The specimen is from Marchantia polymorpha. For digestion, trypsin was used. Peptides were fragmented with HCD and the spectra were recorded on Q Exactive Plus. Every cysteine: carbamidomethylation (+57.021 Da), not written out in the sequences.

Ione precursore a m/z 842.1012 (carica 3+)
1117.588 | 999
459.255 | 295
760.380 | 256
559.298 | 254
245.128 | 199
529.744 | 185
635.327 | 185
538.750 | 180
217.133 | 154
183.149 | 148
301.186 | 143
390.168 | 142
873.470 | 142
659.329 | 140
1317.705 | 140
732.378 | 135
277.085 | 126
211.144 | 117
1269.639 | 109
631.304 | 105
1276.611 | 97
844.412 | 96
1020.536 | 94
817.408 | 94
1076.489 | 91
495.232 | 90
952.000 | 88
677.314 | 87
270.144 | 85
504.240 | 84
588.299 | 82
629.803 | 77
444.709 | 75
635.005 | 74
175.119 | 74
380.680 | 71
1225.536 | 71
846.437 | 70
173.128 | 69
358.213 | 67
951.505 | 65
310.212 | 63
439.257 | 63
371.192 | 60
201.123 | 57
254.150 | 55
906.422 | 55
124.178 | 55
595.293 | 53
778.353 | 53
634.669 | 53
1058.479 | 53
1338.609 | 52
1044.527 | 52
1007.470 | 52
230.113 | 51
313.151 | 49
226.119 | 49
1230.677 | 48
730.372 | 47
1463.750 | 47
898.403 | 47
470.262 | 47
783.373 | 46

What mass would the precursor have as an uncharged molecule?
(m/z − 1.00728) × 3 = 2523.282 Da.

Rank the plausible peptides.
M(+15.99)ELSSLTQTSISLPFITATADGPK
Probability: 90%
Alternative assignments: M(+15.99)ELSTLSQTSISLPFITATADGPK, probability 5%

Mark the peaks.
173.13 int(LS-28) | 183.15 int(LP-28) | 201.12 int(LS) | 211.14 int(LP) | 217.13 int(PF-28) | 230.11 int(TQ) | 245.13 int(PF) | 277.09 b2 | 301.19 y3 | 358.21 int(LPF) | 390.17 b3 | 559.30 y11(2+) | 588.30 y6 | 659.33 y7 | 677.31 b6 | 760.38 y8 | 873.47 y9 | 906.42 b8 | 1007.47 b9 | 1020.54 y10 | 1076.49 b10-18 | 1117.59 y11 | 1230.68 y12 | 1276.61 b12-18 | 1317.71 y13

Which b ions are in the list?
b2, b3, b6, b8 and b9.

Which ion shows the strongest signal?
That peak, m/z 1117.588, is y11: the last 11 residues (PFITATADGPK), charge 1+.

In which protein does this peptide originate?
Uncharacterized protein (AXG93_1409s1230, A0A176WKT2), residues 341 to 364.